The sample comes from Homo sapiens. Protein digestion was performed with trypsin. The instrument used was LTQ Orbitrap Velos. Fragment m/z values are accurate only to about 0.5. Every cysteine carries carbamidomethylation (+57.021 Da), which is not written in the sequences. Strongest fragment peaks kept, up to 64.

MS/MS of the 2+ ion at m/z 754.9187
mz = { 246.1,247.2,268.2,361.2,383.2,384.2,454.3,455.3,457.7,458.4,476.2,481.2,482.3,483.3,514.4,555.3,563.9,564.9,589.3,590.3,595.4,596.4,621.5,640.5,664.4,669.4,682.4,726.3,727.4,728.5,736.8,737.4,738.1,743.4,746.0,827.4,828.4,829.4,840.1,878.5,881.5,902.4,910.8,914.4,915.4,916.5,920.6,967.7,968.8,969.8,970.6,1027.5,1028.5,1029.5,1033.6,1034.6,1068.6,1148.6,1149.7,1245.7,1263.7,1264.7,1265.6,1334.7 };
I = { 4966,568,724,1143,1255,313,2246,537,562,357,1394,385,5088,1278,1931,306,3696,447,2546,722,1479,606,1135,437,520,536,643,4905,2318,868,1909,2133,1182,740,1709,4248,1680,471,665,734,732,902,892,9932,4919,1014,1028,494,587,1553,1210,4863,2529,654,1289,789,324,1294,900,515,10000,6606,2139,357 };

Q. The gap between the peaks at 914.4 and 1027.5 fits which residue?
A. Difference 113.1, in line with leucine or isoleucine (L/I) (residue mass 113.1).

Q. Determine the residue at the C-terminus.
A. Leucine or isoleucine, symbol L/I.

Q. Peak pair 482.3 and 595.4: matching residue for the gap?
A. They sit 113.1 apart, and that matches leucine or isoleucine (L/I) (residue mass 113.1).

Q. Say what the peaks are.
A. 827.4 (y7), 914.4 (y8), 457.7 (y8++), 1027.5 (y9), 514.4 (y9++), 1265.6 (y11), 482.3 (b4), 595.4 (b5), 682.4 (b6), 1334.7 (y12-H2O), 664.4 (b6-H2O), 454.3 (a4 or b8-H2O++), 746.0 (p-H2O++), 596.4 (b5 isotope), 828.4 (y7 isotope), 915.4 (y8 isotope), 1028.5 (y9 isotope)

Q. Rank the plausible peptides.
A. RSHTLSRSTTHLI (confidence 0.99)

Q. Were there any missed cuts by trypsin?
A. 2, C-terminal to R1 and R7.

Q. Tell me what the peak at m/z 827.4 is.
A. m/z 827.4, ion y7, the last 7 residues (RSTTHLI), charge 1+.

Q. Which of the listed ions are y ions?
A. y7, y8, y9 and y11.